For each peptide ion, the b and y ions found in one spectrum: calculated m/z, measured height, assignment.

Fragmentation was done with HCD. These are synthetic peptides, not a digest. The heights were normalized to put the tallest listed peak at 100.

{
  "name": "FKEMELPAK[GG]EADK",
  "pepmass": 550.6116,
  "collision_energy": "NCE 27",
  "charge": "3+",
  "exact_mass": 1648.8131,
  "mz": [147.113, 262.140, 276.171, 333.152, 333.177, 352.682, 389.694, 405.213, 436.727, 438.220, 462.219, 493.269, 536.254, 623.311, 665.296, 687.832, 704.357, 751.880, 752.361, 775.394, 778.380, 872.447, 946.470, 985.531],
  "int": [4, 3, 5, 2, 2, 2, 5, 3, 100, 3, 8, 6, 3, 1, 30, 2, 15, 4, 4, 20, 29, 59, 2, 2],
  "annotation": ["y1", "y2", "b2", "b5(2+)", "y3", "y5(2+)", "b6(2+)", "b3", "y7(2+)", "b7(2+)", "y4", "y8(2+)", "b4", "y10(2+)", "b5", "y11(2+)", "y5", "y12(2+)", "b12(2+)", "y6", "b6", "y7", "b8", "y8"]
}

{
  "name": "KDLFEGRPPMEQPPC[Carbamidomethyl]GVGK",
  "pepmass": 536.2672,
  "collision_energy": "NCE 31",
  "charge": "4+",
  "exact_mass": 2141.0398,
  "mz": [147.113, 204.134, 244.129, 282.820, 303.203, 309.157, 317.166, 357.213, 357.684, 360.224, 391.202, 423.727, 434.217, 472.253, 504.282, 520.255, 520.780, 586.300, 617.308, 633.324, 650.821, 690.346, 714.360, 714.851, 755.369, 763.377, 811.903, 846.447, 1300.635],
  "int": [10, 11, 8, 2, 2, 10, 1, 9, 87, 14, 2, 19, 2, 28, 7, 18, 16, 75, 72, 4, 95, 1, 100, 56, 2, 1, 1, 5, 5],
  "annotation": ["y1", "y2", "b2", "b7(3+)", "y3", "y6(2+)", "b5(2+)", "b3", "y7(2+)", "y4", "b10(3+)", "b7(2+)", "b11(3+)", "b8(2+)", "b4", "y5", "b9(2+)", "b10(2+)", "y6", "b5", "b11(2+)", "b6", "y7", "b12(2+)", "y14(2+)", "b13(2+)", "b14(2+)", "b7", "b11"]
}

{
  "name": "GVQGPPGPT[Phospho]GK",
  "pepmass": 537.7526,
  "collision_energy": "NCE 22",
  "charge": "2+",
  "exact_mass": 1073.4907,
  "mz": [147.113, 157.097, 204.134, 285.156, 342.177, 439.230, 459.708, 482.201, 509.242, 539.223, 593.304, 636.275, 733.328, 790.349, 918.408],
  "int": [7, 21, 5, 44, 35, 5, 100, 4, 4, 13, 3, 14, 54, 89, 7],
  "annotation": ["y1", "b2", "y2", "b3", "b4", "b5", "y9(2+)", "y4", "y10(2+)", "y5", "b7", "y6", "y7", "y8", "y9"]
}

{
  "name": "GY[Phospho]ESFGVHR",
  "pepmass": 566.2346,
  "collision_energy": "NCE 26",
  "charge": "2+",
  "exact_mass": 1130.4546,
  "mz": [175.119, 301.058, 312.178, 351.688, 411.246, 416.209, 430.101, 468.268, 517.133, 537.724, 615.336, 664.201, 702.368, 721.223, 820.291, 831.411, 957.350],
  "int": [35, 80, 67, 2, 14, 18, 71, 100, 25, 16, 58, 3, 95, 5, 9, 54, 17],
  "annotation": ["y1", "b2", "y2", "y6(2+)", "y3", "y7(2+)", "b3", "y4", "b4", "y8(2+)", "y5", "b5", "y6", "b6", "b7", "y7", "b8"]
}

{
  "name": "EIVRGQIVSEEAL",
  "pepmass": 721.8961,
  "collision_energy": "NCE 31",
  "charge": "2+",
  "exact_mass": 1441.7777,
  "mz": [132.102, 203.139, 243.134, 332.182, 398.737, 448.272, 491.788, 498.303, 548.256, 556.309, 620.830, 647.325, 683.383, 796.468, 895.536, 982.568, 1101.590, 1111.611, 1200.658, 1240.653, 1311.690],
  "int": [22, 30, 5, 5, 9, 15, 9, 5, 3, 8, 7, 3, 14, 52, 100, 27, 2, 37, 2, 31, 9],
  "annotation": ["y1", "y2", "b2", "y3", "b7(2+)", "b8(2+)", "b9(2+)", "b4", "y5", "b10(2+)", "b11(2+)", "y6", "b6", "b7", "b8", "b9", "y10", "b10", "y11", "b11", "b12"]
}

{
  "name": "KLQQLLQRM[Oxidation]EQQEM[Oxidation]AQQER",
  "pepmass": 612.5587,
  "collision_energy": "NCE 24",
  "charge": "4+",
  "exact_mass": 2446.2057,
  "mz": [175.119, 216.614, 280.643, 304.162, 306.197, 316.162, 362.739, 370.245, 389.679, 432.220, 454.201, 471.594, 498.303, 504.819, 514.280, 518.230, 557.294, 560.279, 578.337, 606.306, 611.388, 629.985, 631.316, 642.858, 672.672, 706.888, 724.472, 770.917, 778.351, 835.438, 862.378, 907.394, 908.956, 944.474, 1008.504, 1035.452],
  "int": [14, 2, 7, 21, 5, 10, 7, 2, 26, 50, 10, 17, 10, 7, 21, 2, 33, 60, 7, 55, 24, 10, 100, 29, 5, 90, 5, 79, 45, 52, 5, 17, 19, 10, 2, 2],
  "annotation": ["y1", "y3(2+)", "y4(2+)", "y2", "b5(2+)", "y5(2+)", "b6(2+)", "b3", "y6(2+)", "y3", "y7(2+)", "b11(3+)", "b4", "b8(2+)", "b12(3+)", "y8(2+)", "b13(3+)", "y4", "b9(2+)", "b14(3+)", "b5", "b15(3+)", "y5", "b10(2+)", "b16(3+)", "b11(2+)", "b6", "b12(2+)", "y6", "b13(2+)", "y13(2+)", "y7", "b14(2+)", "b15(2+)", "b16(2+)", "y8"]
}

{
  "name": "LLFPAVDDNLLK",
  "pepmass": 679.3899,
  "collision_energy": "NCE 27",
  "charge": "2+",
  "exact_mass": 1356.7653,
  "mz": [147.113, 227.175, 260.197, 374.244, 487.324, 492.772, 566.306, 602.351, 717.378, 816.446, 887.483, 984.536, 1131.604, 1244.688],
  "int": [3, 67, 1, 11, 3, 90, 78, 3, 9, 11, 15, 100, 19, 1],
  "annotation": ["y1", "b2", "y2", "b3", "y4", "y9(2+)", "y10(2+)", "y5", "y6", "y7", "y8", "y9", "y10", "y11"]
}

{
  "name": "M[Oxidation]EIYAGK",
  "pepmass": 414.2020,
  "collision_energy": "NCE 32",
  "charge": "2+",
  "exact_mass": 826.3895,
  "mz": [147.113, 204.134, 275.171, 277.085, 390.169, 438.235, 551.319, 553.233, 680.361],
  "int": [35, 92, 90, 25, 19, 100, 40, 3, 16],
  "annotation": ["y1", "y2", "y3", "b2", "b3", "y4", "y5", "b4", "y6"]
}

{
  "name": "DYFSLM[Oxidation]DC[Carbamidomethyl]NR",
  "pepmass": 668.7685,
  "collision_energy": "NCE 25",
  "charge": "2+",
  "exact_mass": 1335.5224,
  "mz": [175.119, 279.098, 289.162, 356.131, 412.673, 426.166, 449.193, 456.189, 513.198, 529.723, 564.219, 611.255, 626.282, 711.255, 773.317, 824.339, 911.371, 1058.439],
  "int": [6, 73, 5, 1, 11, 20, 10, 6, 12, 74, 29, 3, 3, 60, 2, 35, 100, 38],
  "annotation": ["y1", "b2", "y2", "y5(2+)", "y6(2+)", "b3", "y3", "y7(2+)", "b4", "y8(2+)", "y4", "y9(2+)", "b5", "y5", "b6", "y6", "y7", "y8"]
}